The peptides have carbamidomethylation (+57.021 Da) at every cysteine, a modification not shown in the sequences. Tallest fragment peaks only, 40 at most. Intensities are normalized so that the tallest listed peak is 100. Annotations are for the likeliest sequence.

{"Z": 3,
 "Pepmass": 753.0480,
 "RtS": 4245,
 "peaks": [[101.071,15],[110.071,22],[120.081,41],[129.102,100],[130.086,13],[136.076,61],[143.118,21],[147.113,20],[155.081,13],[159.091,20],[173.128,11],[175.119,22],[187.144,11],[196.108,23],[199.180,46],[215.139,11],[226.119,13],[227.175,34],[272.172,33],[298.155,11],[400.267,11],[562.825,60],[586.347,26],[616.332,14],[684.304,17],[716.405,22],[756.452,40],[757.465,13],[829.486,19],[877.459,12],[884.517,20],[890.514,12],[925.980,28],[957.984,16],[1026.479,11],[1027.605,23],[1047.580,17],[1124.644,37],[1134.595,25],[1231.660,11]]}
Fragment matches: {"101.071": "Q immonium", "136.076": "Y immonium", "159.091": "W immonium", "175.119": "y1", "272.172": "y2", "400.267": "y3", "586.347": "y4", "616.332": "y10(2+)", "684.304": "int. PPM[+15.9949]IDN", "756.452": "y6", "884.517": "y7", "925.980": "y16-CH4SO(2+)", "957.984": "y16(2+)", "1026.479": "b8", "1047.580": "y8", "1134.595": "y9", "1231.660": "y10"}
Likeliest peptide: [+27.9949]-WKPPM[+15.9949]IDNPSYQGIWKPR, 0.90
PTMs: formylation on the N-terminus and oxidation on M5
Molecular formula: C105H153N27O27S
Explained intensity: 40%
Source protein: Calnexin (CANX, P27824)
Residues: 383-400
Taxon: Homo sapiens

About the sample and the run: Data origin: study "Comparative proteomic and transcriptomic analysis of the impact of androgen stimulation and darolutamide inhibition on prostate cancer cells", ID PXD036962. Sample: Homo sapiens. Sample conditions: strain: VCaP; material: prostate cancer cell line. The proteins had been digested by trypsin. The fragmentation method was HCD, and the measurements were made on Q Exactive Plus.